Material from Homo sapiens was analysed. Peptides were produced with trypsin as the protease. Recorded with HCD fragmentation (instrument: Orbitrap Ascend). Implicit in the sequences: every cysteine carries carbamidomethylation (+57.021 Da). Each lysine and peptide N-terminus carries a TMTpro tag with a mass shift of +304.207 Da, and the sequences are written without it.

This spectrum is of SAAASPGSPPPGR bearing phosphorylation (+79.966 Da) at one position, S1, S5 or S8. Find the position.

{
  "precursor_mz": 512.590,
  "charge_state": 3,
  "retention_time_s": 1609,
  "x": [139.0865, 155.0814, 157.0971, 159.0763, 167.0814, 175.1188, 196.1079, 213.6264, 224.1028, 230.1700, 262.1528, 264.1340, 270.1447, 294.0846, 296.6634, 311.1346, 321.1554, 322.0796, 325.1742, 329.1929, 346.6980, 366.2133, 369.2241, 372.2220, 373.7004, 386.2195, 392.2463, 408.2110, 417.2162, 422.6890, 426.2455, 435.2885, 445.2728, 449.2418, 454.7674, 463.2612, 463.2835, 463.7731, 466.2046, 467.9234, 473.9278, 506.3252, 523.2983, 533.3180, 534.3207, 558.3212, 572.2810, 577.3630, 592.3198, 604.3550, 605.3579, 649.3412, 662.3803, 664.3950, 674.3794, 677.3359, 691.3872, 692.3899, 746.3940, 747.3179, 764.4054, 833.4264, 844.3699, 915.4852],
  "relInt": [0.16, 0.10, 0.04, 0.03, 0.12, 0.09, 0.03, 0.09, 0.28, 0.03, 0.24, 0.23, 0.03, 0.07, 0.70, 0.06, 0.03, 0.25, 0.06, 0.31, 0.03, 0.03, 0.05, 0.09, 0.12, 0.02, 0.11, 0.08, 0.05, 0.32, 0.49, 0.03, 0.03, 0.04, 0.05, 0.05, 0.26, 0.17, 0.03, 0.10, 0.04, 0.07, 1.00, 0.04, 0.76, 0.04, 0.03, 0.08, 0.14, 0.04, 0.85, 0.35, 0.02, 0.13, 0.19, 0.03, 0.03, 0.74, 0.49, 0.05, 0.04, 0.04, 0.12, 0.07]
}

y_8 2+ at 422.6890, b_5 at 692.3899 and y_8 at 844.3699: consistent with S8, not with S5. Checked against b_3 at 534.3207, b_4 at 605.3579 and b_5 at 692.3899: S8 fits, no fit for S1. The peptide is SAAASPGS[Phospho]PPPGR, with the modification on S8.

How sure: confident, 99%
Explained peaks: y_1 (175.1188); y_3 (329.1929); y_4 (426.2455); y_4 2+ (213.6264); y_5 (523.2983); y_5 2+ (262.1528); y_7 (747.3179); y_8 (844.3699); y_8 2+ (422.6890); y_9 2+ (466.2046); b_1 (392.2463); b_2 (463.2835); b_3 (534.3207); b_4 (605.3579); b_5 (692.3899); y_6-H3PO4 (592.3198); y_6-H3PO4 2+ (296.6634); y_7-H3PO4 (649.3412); y_7-H3PO4 2+ (325.1742); y_8-H3PO4 (746.3940); y_8-H3PO4 2+ (373.7004); y_9-H3PO4 (833.4264); y_9-H3PO4 2+ (417.2162); b_2-H2O (445.2728); b_5-H2O (674.3794); b_8-H3PO4 (915.4852); a_2 (435.2885); a_3 (506.3252); a_4 (577.3630); a_5 (664.3950); int PG (155.0814); int AS (159.0763); int PGS[Phospho] (322.0796)